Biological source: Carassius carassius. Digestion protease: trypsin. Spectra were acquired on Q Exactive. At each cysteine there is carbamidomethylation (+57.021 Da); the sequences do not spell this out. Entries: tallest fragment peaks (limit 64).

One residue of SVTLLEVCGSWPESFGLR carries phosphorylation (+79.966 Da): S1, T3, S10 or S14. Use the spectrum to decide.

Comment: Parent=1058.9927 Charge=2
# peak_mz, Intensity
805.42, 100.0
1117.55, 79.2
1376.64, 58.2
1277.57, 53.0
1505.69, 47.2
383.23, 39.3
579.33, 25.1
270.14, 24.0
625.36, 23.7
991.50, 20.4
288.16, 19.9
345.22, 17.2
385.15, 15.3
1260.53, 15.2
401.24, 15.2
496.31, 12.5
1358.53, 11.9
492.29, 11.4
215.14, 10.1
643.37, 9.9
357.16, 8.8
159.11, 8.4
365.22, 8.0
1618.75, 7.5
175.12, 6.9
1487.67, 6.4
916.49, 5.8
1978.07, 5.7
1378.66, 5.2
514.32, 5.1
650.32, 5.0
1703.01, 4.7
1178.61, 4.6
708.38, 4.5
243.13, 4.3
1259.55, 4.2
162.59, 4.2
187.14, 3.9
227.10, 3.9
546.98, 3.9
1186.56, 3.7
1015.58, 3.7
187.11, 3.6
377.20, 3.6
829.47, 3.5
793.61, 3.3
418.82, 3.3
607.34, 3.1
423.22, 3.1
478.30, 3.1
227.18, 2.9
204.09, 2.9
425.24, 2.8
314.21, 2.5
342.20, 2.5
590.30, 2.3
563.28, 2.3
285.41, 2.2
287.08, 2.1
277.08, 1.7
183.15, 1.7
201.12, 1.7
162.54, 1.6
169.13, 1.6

The modification is located at S10, i.e. SVTLLEVCGS[Phospho]WPESFGLR. With the modification on S10 there is a fit to y5 at 579.33, y7 at 805.42 and y8 at 991.50; with it on S14 there is not. The evidence from b3 at 288.16, b4 at 401.24 and b6 at 643.37 fits S10 and not T3. The ions b3 at 288.16, b4 at 401.24 and b6 at 643.37 fit S10 and not S1.

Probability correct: 0.99
Annotated peaks:
159.11: a2
175.12: y1
187.11: b2
187.14: internal TL-CO
201.12: internal VT
215.14: internal TL
227.10: internal PE
227.18: internal LL
243.13: internal LE
270.14: b3-H2O
288.16: b3
314.21: internal VTL
342.20: internal LEV
345.22: y3
383.23: b4-H2O
401.24: b4
492.29: y4
496.31: b5-H2O
514.32: b5
579.33: y5
625.36: b6-H2O
643.37: b6
805.42: y7
991.50: y8
1117.55: y10-H3PO4
1277.57: y11-H3PO4
1358.53: y11-NH3
1376.64: y12-H3PO4
1505.69: y13-H3PO4
1618.75: y14-H3PO4